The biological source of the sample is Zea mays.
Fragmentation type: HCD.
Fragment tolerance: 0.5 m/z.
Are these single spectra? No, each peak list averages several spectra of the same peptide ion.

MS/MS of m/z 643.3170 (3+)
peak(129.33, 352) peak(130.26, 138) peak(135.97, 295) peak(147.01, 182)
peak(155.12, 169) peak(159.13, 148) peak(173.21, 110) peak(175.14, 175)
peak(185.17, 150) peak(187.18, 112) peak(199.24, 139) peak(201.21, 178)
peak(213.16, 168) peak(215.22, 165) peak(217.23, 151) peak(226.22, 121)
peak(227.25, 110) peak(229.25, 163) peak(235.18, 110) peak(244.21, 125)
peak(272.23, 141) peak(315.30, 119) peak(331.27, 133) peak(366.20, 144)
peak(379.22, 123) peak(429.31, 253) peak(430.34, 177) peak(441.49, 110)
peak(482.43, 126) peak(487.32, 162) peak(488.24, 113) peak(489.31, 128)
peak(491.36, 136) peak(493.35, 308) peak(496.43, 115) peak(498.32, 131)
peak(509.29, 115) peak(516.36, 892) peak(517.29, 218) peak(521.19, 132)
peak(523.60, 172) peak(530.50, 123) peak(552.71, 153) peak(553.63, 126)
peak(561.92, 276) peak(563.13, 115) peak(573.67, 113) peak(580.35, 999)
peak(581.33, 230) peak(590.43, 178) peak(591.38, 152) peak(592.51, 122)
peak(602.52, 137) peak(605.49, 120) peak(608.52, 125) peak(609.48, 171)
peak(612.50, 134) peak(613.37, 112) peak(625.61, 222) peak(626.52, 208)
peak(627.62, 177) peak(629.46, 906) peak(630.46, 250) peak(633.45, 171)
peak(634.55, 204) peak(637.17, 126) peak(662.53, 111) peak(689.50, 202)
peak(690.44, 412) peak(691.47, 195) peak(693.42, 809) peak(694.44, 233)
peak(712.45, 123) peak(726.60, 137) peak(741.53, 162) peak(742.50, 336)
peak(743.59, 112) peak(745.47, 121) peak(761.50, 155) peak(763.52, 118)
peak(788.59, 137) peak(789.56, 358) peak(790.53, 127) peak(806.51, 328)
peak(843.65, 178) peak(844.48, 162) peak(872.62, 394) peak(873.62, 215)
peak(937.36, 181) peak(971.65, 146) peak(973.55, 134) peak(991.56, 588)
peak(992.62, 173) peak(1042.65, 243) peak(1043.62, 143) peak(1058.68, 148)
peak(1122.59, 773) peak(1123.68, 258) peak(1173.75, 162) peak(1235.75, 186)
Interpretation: VEHPGIGATEMILSNGM(ox)R
Confidence: 99%
Other candidates: none in contention
Mods: oxidation on M17
Chemical formula: C80H134N24O27S2
Theoretical neutral mass: 1926.9292 Da
Share of listed intensity explained: 34%
Bond coverage: 12 of 17
Marked peaks: y1 (175.14), a2 (201.21), b2 (229.25), b3 (366.20), y3 (379.22), y4 (493.35), b10++ (496.43), b11++ (561.92), y5 (580.35), y5 isotope (581.33), b6 (633.45), b7 (690.44), b7 isotope (691.47), y6 (693.42), y6 isotope (694.44), b8 (761.50), y7 (806.51), b10-H2O (973.55), b10 (991.56), b10 isotope (992.62), b11 (1122.59), b11 isotope (1123.68), b12 (1235.75)